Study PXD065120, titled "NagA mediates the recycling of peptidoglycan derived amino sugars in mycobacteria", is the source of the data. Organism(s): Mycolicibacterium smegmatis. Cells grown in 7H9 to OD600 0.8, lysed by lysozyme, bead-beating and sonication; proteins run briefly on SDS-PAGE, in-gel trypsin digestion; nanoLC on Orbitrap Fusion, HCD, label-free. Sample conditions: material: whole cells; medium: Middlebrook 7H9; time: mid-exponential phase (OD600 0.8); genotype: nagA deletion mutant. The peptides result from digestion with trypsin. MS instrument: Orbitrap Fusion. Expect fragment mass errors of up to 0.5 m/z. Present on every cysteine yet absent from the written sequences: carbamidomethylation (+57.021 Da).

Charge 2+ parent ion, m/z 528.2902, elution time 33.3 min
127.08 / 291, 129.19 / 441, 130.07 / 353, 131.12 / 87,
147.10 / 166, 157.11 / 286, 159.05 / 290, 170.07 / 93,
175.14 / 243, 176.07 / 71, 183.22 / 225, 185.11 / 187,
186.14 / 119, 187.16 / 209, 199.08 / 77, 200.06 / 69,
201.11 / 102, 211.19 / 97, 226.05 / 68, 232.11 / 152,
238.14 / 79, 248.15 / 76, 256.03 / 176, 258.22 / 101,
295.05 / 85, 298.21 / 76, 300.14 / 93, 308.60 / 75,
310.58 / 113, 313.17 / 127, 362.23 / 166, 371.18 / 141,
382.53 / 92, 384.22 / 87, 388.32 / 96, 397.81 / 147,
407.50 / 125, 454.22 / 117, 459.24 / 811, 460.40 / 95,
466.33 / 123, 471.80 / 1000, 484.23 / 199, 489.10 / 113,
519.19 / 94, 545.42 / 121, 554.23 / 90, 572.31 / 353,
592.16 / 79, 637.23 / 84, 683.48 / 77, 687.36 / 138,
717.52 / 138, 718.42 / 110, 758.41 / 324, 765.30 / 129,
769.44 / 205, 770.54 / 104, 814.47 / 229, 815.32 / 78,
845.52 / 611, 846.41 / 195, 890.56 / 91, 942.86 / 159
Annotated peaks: y1 +K at 147.10, y3 +SQ at 362.23, y4 +P at 459.24, y5 +L at 572.31, y6 +D at 687.36, y7 +A at 758.41, y8 +S at 845.52, y9(2+) +P at 471.80, b2 +LP at 211.19, b3 +S at 298.21, b5 +AD at 484.23, y1-H2O at 129.19, b5-H2O at 466.33, a2 at 183.22, precursor-H2O(2+) at 519.19, y4+i at 460.40, y8+i at 846.41
Ranked matches:
1. LPSADLPSQK: 99%
Elemental formula: C46H78N12O16; Monoisotopic mass: 1054.5659 Da; Organism: Mycolicibacterium smegmatis; Residues whose order the peaks leave open: S8-Q9